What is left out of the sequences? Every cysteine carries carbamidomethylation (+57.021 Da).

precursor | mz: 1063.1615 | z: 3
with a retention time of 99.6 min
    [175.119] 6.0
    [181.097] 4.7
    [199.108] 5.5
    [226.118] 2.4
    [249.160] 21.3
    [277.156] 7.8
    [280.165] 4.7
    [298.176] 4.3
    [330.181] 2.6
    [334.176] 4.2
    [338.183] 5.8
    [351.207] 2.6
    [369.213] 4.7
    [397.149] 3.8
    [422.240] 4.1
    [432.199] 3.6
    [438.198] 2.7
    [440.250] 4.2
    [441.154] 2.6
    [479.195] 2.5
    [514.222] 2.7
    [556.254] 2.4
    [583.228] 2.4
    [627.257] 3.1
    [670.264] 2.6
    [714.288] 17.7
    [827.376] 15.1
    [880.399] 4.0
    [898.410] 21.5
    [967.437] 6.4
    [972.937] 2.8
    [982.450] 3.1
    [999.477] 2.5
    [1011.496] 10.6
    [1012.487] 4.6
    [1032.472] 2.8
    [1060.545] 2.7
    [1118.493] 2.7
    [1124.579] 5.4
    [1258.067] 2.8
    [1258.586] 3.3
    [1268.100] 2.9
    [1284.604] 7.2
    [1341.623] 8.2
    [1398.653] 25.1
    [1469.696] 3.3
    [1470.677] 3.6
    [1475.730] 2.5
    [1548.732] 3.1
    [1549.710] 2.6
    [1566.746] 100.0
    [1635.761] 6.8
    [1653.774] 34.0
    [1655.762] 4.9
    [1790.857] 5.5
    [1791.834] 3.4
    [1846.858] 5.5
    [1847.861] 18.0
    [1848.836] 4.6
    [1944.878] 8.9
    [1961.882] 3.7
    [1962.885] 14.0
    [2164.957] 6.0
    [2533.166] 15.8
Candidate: LYGSSFPTVAAMN(deam)GHSPAGGCLLALSCEYR
Match confidence: high, 90%
Next best: -
Modified residues: deamidation on N13
Formula: C138H211N37O44S3
Monoisotopic mass: 3186.4573 Da
Explained intensity: 86%
Bond coverage: 22 of 29
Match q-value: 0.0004
Interpreted peaks: y1 at 175.119; y2 at 338.183; y4 at 627.257; y5 at 714.288; y6 at 827.376; y7 at 898.410; y8 at 1011.496; y9 at 1124.579; y10 at 1284.604; y11 at 1341.623; y12 at 1398.653; y13 at 1469.696; y14 at 1566.746; y15 at 1653.774; y16 at 1790.857; y17 at 1847.861; y18 at 1962.885; y20 at 2164.957; y21++ at 1118.493; y24 at 2533.166; b2 at 277.156; b3 at 334.176; b19 at 1846.858; y7-H2O at 880.399; y14-H2O at 1548.732; y14-NH3 at 1549.710; y15-H2O at 1635.761; y18-H2O at 1944.878; y18-H2O++ at 972.937; y24-H2O++ at 1258.067; y24-NH3++ at 1258.586; a2 at 249.160; internal PT-H2O at 181.097; internal PT at 199.108; internal PAG at 226.118; internal PTV-H2O at 280.165; internal PTV at 298.176; internal PTVA at 369.213; internal N(deam)GHS at 397.149; internal PTVAA at 440.250; internal MN(deam)GH at 441.154; internal PAGGCL at 556.254

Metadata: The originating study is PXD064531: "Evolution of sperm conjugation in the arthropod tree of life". Sample conditions: organism: Cuerna striata; material: spermatostyles (pooled from several males); extract: SDS-PAGE gel slice, in-gel tryptic digest; fraction: gel slice 3. Digestion of the proteins employed trypsin. What were the spectra measured on? Orbitrap Fusion Lumos.